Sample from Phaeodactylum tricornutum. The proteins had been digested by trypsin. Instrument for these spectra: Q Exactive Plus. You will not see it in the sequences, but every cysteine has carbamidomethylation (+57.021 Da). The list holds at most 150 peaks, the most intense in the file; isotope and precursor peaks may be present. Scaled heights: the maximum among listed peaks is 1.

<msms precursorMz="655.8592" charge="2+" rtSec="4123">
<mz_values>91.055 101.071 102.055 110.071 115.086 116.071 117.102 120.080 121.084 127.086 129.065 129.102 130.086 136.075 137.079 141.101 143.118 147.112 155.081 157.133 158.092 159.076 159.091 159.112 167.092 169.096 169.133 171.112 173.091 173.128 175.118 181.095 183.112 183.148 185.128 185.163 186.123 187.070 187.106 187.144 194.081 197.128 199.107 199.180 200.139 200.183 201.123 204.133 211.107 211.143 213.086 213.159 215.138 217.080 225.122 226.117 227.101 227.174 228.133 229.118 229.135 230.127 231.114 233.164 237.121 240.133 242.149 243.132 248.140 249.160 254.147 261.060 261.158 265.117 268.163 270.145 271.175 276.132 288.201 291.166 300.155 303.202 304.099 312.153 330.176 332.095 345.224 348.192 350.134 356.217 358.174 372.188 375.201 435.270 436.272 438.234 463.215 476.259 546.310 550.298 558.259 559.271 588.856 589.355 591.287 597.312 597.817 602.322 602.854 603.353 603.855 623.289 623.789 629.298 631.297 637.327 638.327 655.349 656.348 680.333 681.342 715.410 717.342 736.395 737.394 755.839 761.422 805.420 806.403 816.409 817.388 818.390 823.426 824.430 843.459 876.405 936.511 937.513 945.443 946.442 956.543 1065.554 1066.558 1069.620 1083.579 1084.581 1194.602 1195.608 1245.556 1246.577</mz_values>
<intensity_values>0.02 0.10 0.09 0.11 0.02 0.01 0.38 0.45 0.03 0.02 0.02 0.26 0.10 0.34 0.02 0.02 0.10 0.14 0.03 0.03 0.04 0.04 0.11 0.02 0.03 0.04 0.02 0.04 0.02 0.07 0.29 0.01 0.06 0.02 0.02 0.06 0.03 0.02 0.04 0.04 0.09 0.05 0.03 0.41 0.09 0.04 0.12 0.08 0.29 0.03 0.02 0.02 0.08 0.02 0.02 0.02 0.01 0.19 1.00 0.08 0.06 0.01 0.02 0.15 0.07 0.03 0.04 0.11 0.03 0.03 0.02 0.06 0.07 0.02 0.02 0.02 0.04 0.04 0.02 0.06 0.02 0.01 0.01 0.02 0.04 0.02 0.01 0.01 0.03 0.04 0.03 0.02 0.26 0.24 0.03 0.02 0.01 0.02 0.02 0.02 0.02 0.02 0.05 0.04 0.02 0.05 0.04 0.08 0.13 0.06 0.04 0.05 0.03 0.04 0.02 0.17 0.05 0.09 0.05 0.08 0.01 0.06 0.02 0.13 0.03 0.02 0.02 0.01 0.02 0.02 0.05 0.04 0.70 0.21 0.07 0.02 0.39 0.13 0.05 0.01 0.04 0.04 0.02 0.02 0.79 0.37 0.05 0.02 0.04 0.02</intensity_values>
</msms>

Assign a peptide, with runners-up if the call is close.
VQFISVSDFIR
Conf.: 99%

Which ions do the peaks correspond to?
228.133 (b2), 1083.579 (y9), 823.426 (y7), 120.080 (imm F), 936.511 (y8), 1084.581 (y9 isotope), 175.118 (y1), 211.107 (b2-NH3), 375.201 (b3), 435.270 (y3), 824.430 (y7 isotope), 637.327 (y5), 233.164 (int FI-CO), 937.513 (y8 isotope), 736.395 (y6), 201.123 (int IS), 101.071 (imm Q), 200.139 (a2), 173.128 (int IS-CO), 261.158 (int FI), 183.112 (int IS-H2O), 229.135 (b2 isotope), 638.327 (y5 isotope), 597.312 (y10-H2O++), 1194.602 (y10-NH3), 158.092 (y1-NH3), 187.106 (int SV), 169.096 (int SV-H2O), 276.132 (int QF), 271.175 (y2-NH3), 597.817 (y10-H2O++ isotope), 350.134 (int SDF), 358.174 (b3-NH3), 248.140 (int QF-CO), 436.272 (y3 isotope), 121.084 (imm F isotope), 737.394 (y6 isotope), 1195.608 (y10-NH3 isotope), 159.112 (int SV-CO), 550.298 (y4), 288.201 (y2), 806.403 (y7-NH3), 761.422 (b7), 805.420 (y7-H2O), 463.215 (int SDFI), 348.192 (int FIS)
Likely co-fragmented peptide: IIIDTYGGWGAHGGGAFSGK [z=3] - 147.112 (y1), 204.133 (y2), 227.174 (b2), 291.166 (y3), 438.234 (y4), 680.333 (y8), 817.388 (y9), 945.443 (y11)